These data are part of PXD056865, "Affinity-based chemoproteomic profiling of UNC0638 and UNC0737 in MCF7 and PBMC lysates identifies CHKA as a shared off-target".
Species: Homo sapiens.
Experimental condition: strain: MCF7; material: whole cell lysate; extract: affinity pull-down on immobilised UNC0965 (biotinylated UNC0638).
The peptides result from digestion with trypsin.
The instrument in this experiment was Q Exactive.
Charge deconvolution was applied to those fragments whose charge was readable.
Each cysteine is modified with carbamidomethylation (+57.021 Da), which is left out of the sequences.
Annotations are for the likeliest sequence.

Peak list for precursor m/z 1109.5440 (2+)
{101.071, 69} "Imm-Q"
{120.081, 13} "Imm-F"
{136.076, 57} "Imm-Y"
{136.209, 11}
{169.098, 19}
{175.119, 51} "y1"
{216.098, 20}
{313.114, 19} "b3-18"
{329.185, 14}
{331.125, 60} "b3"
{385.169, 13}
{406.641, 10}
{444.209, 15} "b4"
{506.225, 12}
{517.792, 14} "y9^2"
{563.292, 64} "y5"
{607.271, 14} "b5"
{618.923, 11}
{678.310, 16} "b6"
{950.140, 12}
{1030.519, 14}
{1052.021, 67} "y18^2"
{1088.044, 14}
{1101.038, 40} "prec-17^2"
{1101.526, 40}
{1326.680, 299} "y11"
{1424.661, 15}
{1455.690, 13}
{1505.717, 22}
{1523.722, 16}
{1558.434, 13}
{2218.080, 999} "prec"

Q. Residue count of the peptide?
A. 19 residues long.

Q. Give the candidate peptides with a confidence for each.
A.
- DSQLYAVDYETLTRPFSGR: 0.99